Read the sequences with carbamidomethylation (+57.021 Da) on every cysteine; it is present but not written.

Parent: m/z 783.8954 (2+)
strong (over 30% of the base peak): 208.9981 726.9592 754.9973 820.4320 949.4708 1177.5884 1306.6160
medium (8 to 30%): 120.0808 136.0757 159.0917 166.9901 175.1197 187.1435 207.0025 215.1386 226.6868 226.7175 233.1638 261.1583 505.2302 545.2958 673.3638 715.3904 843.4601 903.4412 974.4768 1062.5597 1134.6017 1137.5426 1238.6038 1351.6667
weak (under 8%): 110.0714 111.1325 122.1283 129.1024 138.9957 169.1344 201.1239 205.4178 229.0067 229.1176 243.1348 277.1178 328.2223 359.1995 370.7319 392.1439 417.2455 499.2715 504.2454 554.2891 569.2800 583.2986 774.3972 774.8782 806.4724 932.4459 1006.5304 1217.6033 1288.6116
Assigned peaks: y1 175.1197, y3 417.2455, y5 673.3638, y6 820.4320, y7 949.4708, y8 1062.5597, y9 1177.5884, y10 1306.6160, b2 261.1583, b4 505.2302, y7-NH3 932.4459, y10-H2O 1288.6116, a2 233.1638, precursor-H2O(2+) 774.8782, internal FED 392.1439, immonium F 120.0808
Leading candidate: LFEDLEFQQLER, probability 99%
PTMs: none
Calculated mass: 1565.7726 Da
Mass error: +2.3 ppm
Bonds covered: 8 of 11
From protein: Pleckstrin homology-like domain family B member 1 (PHLDB1, Q86UU1)
Organism: Homo sapiens
Observed mass: 1565.776 Da

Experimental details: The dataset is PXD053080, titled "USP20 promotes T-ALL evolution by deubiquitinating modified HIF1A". The sample comes from Homo sapiens. Conditions of this sample: material: cell lysate immunoprecipitate; genotype: USP20-Flag overexpression; treatment: anti-Flag (USP20-Flag) pull-down. The digest was prepared with trypsin. The instrument was Orbitrap Exploris 480. Fragment peaks have been charge-reduced to 1+ wherever their charge could be determined.